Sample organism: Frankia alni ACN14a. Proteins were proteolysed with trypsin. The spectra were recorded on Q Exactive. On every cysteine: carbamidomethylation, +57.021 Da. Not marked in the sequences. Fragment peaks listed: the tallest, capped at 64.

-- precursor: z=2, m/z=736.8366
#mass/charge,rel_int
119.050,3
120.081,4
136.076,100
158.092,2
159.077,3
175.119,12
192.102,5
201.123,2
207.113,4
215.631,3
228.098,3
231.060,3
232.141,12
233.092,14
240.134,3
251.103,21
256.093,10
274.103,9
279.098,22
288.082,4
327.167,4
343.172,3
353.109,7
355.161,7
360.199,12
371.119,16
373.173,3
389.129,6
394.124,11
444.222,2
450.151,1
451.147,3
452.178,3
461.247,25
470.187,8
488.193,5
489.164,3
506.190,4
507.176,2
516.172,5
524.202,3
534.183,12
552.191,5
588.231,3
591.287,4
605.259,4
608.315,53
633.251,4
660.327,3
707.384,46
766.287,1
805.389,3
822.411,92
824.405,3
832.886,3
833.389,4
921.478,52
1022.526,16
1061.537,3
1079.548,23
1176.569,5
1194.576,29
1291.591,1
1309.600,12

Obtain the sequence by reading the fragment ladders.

The precursor m/z of 736.8366 at charge 2+ translates to a neutral mass of 1471.659 Da.

y ladder as read from the C-terminus, with water plus a proton (19.018) as the base:
y1 175.119: +156.101 = R
y2 232.141: +57.022 = G
y3 360.199: +128.058 = Q
y4 461.247: +101.048 = T
y5 608.315: +147.068 = F
y6 707.384: +99.069 = V
y7 822.411: +115.027 = D
y8 921.478: +99.067 = V
y9 1022.526: +101.048 = T
y10 1079.548: +57.022 = G
y11 1194.576: +115.028 = D
y12 1309.600: +115.024 = D
From the last y ion to the intact peptide (MH+): 163.07 = Y

Reading from the N-terminal end, the b series starts at a proton (1.007):
b2 279.098: +278.091 = a mass that would fit D + Y, or F + M, or M + M(+15.99)
b3 394.124: +115.026 = D
b4 451.147: +57.023 = G
b5 552.191: +101.044 = T
b7 766.287: +214.096 = a mass that would fit D + V

The spectrum matches YDDGTVDVFTQGR, whose calculated mass is 1471.658 Da.

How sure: 99%
Explained peaks: 136.076: imm Y, 822.411: y7, 608.315: y5, 921.478: y8, 707.384: y6, 1194.576: y11, 461.247: y4, 1079.548: y10, 279.098: b2, 251.103: a2, 1022.526: y9, 360.199: y3, 175.119: y1, 534.183: b5-H2O, 232.141: y2, 1309.600: y12, 394.124: b3, 256.093: internal DGT-H2O, 274.103: internal DGT, 389.129: internal DDGT, 1176.569: y11-H2O, 552.191: b5, 591.287: y5-NH3, 288.082: internal DDG, 120.081: imm F, 633.251: b6-H2O, 805.389: y7-NH3, 451.147: b4, 373.173: internal DGTV, 524.202: a5, 231.060: internal DD, 343.172: y3-NH3, 1061.537: y10-H2O, 159.077: internal GT, 158.092: y1-NH3, 201.123: internal TV, 444.222: y4-NH3, 1291.591: y12-H2O, 766.287: b7